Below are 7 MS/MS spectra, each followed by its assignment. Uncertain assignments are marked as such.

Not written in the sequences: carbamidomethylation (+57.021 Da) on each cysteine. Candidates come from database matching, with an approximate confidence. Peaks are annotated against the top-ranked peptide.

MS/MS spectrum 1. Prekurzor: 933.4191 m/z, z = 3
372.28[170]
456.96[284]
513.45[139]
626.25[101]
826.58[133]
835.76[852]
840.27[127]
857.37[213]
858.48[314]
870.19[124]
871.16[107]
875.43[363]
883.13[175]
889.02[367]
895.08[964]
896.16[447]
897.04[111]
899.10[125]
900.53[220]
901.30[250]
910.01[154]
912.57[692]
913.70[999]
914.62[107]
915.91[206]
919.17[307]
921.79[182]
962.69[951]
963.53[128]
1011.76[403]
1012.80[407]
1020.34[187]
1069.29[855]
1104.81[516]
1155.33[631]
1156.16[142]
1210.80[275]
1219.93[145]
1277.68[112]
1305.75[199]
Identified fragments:
372.28,y3+ +PKK
912.57,y8+
456.96,y8++
513.45,y9++ +L
835.76,y15++
919.17,y16++ +S(ph)
962.69,y17++ +S
1011.76,y18++ +V
1069.29,y19++ +N
1104.81,y20++ +A
1155.33,y21++ +T
1219.93,y22++ +E
1305.75,y24++ +GD
875.43,b9+
826.58,y15-H2O++
870.19,y16-H3PO4++
910.01,y16-H2O++
913.70,y17-H3PO4++
1020.34,y19-H3PO4++
1210.80,y22-H2O++
857.37,b9-H2O+
895.08,b18-H3PO4++
Putative peptide: TSGDETANVSS(ph)PSMAEELPEQSVPKK
How sure: 0.85
Lower-ranked matches: TSGDETANVS(ph)SPSMAEELPEQSVPKK (confidence 0.10)
The peaks do not settle the modification site.
Monoisotopic mass: 2797.2365 Da | Error: -0.4 ppm | Observed mass: 2797.235 Da

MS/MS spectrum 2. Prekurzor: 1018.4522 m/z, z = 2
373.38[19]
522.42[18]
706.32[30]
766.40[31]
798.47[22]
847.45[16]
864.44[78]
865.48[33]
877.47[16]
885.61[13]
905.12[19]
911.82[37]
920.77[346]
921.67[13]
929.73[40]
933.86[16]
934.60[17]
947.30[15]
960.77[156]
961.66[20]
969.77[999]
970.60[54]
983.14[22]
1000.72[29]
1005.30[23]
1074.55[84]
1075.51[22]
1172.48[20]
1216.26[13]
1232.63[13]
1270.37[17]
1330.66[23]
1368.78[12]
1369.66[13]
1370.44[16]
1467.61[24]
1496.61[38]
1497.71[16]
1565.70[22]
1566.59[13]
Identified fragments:
864.44,y7+
1330.66,y13+
1467.61,y14+ +H
706.32,b6+
877.47,b9+ +GGG
1005.30,b11+ +GA
1172.48,b12+ +S(ph)
1496.61,b15+ +PVQ
766.40,y7-H3PO4+
1232.63,y13-H3PO4+
1369.66,y14-H3PO4+
798.47,y16-H3PO4++
960.77,y18-NH3++
1074.55,b12-H3PO4+
1565.70,b16-H3PO4+
969.77,parent-H3PO4++
865.48,y7+ 13C
1075.51,b12-H3PO4+ 13C
1497.71,b15+ 13C
1566.59,b16-H3PO4+ 13C
Putative peptide: VQDLIHGGGGAS(ph)PVQS(ph)PTR
How sure: 0.98
Monoisotopic mass: 2034.8925 Da | Error: -1.3 ppm | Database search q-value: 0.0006 | Observed mass: 2034.890 Da

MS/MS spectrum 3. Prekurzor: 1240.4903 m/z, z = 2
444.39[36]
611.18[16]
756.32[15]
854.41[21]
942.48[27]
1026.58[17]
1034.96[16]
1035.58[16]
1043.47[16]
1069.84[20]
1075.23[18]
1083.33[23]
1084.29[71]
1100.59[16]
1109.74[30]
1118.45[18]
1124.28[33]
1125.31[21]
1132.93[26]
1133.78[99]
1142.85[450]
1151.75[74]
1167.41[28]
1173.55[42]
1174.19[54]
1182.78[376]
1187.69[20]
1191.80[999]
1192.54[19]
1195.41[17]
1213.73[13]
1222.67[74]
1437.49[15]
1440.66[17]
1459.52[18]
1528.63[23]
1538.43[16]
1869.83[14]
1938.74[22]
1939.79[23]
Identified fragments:
444.39,y4+
854.41,y8+
1132.93,y21++
942.48,b8+
1100.59,b10+ +TG
1187.69,b11+ +S
1869.83,b18+
756.32,y8-H3PO4+
1195.41,y12-H3PO4+
1440.66,y15-H3PO4+
1124.28,y21-H2O++
1026.58,b9-NH3+
1528.63,b15-H3PO4+
1938.74,b19-H3PO4+
1191.80,parent-H3PO4++
1939.79,b19-H3PO4+ 13C
Putative peptide: SKPIEEEETGSGSQS(ph)GGES(ph)PEAK
How sure: 0.60
Lower-ranked matches: SKPIEEEETGSGS(ph)QSGGES(ph)PEAK (confidence 0.30); SKPIEEEETGS(ph)GSQSGGES(ph)PEAK (confidence 0.05)
The peaks do not settle the modification site.
Observed mass: 2478.966 Da

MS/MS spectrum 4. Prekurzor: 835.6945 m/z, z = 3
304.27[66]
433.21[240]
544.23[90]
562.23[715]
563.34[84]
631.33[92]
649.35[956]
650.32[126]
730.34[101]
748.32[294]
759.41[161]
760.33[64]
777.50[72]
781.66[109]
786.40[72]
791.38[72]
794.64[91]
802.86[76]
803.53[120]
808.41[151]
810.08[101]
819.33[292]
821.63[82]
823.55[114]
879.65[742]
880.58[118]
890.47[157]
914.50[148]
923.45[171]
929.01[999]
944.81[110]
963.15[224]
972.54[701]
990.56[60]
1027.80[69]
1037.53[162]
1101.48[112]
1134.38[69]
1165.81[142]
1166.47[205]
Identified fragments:
304.27,y2+ +ER
433.21,y3+ +E
562.23,y4+ +E
649.35,y5+ +S
748.32,y6+ +V
819.33,y7+ +A
890.47,y8+ +A
1037.53,y9+ +F
944.81,y18++
1134.38,y21++ +PTT(ph)
808.41,b15++
879.65,b17++ +AA
929.01,b18++ +V
972.54,b19++ +S
1101.48,b21++ +EE
1165.81,b22++ +E
544.23,y4-H2O+
631.33,y5-H2O+
759.41,b15-H3PO4++
923.45,b19-H3PO4++
1027.80,b20-H2O++
730.34,b7-H3PO4+ or y6-H2O+
563.34,y4+ 13C
Putative peptide: S(ph)APTT(ph)PINQNAAAAFAAVSEEER
How sure: 0.65
Lower-ranked matches: S(ph)APT(ph)TPINQNAAAAFAAVSEEER (confidence 0.15); SAPT(ph)T(ph)PINQNAAAAFAAVSEEER (confidence 0.15)
The peaks do not settle the modification site.
Observed mass: 2504.062 Da

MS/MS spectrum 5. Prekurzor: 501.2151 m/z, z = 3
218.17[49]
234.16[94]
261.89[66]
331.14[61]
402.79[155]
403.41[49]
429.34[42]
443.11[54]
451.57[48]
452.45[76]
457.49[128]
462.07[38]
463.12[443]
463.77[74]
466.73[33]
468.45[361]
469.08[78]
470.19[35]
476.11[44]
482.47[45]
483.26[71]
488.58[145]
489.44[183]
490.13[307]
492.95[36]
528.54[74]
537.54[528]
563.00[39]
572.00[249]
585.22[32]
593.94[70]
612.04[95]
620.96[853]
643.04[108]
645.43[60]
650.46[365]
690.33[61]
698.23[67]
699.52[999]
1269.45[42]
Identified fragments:
218.17,y2+ +AK
402.79,y7++
488.58,y9++ +GD
537.54,y10++ +P
620.96,y11++ +S(ph)
463.12,y12+++ +F
429.34,b3+ +NFS(ph)
698.23,b6+ +PGD
643.04,b11++
572.00,y11-H3PO4++
612.04,y11-H2O++
645.43,y12-H3PO4++
457.49,y12-H2O+++
331.14,b3-H3PO4+
593.94,b11-H3PO4++
234.16,a2+
468.45,parent-H3PO4+++
Putative peptide: NFS(ph)PGDVSDREAK
How sure: 0.98
Monoisotopic mass: 1500.6246 Da | Error: -0.8 ppm | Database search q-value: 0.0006 | Observed mass: 1500.623 Da

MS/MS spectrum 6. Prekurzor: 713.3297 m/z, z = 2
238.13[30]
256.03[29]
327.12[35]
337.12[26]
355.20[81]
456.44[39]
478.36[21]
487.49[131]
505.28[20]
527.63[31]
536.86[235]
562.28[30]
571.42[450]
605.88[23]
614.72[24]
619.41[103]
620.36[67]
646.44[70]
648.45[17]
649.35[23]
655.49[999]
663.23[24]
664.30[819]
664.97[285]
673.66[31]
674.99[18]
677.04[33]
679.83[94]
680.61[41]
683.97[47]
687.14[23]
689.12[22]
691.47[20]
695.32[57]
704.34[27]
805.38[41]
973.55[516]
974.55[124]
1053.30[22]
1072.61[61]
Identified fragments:
456.44,y4+
619.41,y5+ +Y
805.38,y7+ +SV
973.55,y9+ +PA
487.49,y9++
1072.61,y10+ +V
536.86,y10++
571.42,y11-H3PO4++
256.03,b3-H3PO4+
355.20,b4-H3PO4+
664.30,parent-H3PO4++
704.34,parent-H2O++
974.55,y9+ 13C
Putative peptide: VSS(ph)VPASVYGHSR
How sure: 0.98
Monoisotopic mass: 1424.6449 Da | Error: -0.1 ppm | Observed mass: 1424.645 Da

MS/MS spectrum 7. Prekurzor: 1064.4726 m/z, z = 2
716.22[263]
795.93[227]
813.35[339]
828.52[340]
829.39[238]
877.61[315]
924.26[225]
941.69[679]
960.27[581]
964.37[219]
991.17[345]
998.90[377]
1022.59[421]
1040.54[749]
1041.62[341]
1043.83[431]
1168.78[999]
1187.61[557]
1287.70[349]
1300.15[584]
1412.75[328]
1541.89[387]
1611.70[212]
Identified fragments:
716.22,y5+
960.27,y7+ +ML
1187.61,y9+ +VQ
828.52,b8+
941.69,b9+ +I
1040.54,b10+ +V
1168.78,b11+ +Q
1412.75,b13+ +ML
1541.89,b14+ +E
1611.70,y13-NH3+
1022.59,b10-H2O+
1041.62,b10+ 13C
Putative peptide: EIAEGVTQIVQMLET(ph)EEE
How sure: 0.90
Monoisotopic mass: 2126.9330 Da | Error: -1.1 ppm | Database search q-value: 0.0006 | Observed mass: 2126.931 Da

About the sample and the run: organism=Arabidopsis thaliana. Protease for the digest: trypsin. Instrument for these spectra: LTQ Orbitrap. Fragment tolerance: 0.5 m/z.